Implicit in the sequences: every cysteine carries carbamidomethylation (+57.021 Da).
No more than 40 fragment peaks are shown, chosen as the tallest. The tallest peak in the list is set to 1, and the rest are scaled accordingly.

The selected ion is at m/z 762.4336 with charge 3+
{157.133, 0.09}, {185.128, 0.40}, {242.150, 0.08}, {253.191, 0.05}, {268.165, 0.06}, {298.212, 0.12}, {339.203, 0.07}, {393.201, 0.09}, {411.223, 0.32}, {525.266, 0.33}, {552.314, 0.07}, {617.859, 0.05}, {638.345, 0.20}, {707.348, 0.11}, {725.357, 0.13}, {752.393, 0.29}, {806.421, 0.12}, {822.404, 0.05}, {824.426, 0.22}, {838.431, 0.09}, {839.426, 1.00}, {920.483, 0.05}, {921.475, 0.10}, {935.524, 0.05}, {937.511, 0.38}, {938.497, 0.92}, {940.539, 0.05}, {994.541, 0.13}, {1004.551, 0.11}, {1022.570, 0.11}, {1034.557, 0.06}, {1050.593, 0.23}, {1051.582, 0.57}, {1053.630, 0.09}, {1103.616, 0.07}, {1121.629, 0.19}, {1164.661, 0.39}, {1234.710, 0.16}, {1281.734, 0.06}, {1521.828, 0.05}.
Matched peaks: {"839.426": "y7", "938.497": "y8", "1051.582": "y9", "185.128": "b2", "1164.661": "y10", "937.511": "y19-NH3++", "525.266": "y4", "411.223": "y3", "752.393": "y6", "638.345": "y5", "1121.629": "b13", "1234.710": "b14", "994.541": "y20++", "298.212": "b3", "1022.570": "b12", "1004.551": "b12-H2O", "921.475": "y8-NH3", "157.133": "a2", "242.150": "int. GLA", "1103.616": "b13-H2O", "339.203": "int. AIPG", "268.165": "int. IPG", "1034.557": "y9-NH3", "1521.828": "y14", "920.483": "y8-H2O", "822.404": "y7-NH3", "935.524": "b11"}
Best hit: IAIPGLAGAGNSVLLVSNLNPER(+10.01) (prob. 0.99)
Mods: a heavy SILAC label on R23; Molecular formula: C94[13C]6H171N25[15N]4O31; Error: +0.5 ppm; Explained intensity: 82%; Bonds covered: 13 of 22; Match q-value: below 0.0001; Protein: Polypyrimidine tract-binding protein 1 (PTBP1, P26599); Residues whose order the peaks leave open: I1-A2, P4-A9, G10-N11, P21-R23

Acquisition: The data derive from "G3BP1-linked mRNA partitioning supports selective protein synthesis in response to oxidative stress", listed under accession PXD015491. Species: Homo sapiens. Sample details: strain: PC-3; material: cells; extract: streptavidin pull-down of APEX-biotinylated proteins; silac mix: light empty-vector APEX control and heavy APEX-G3BP1. Protein cleavage by trypsin. Note that the data were acquired on Orbitrap Fusion Lumos with HCD fragmentation.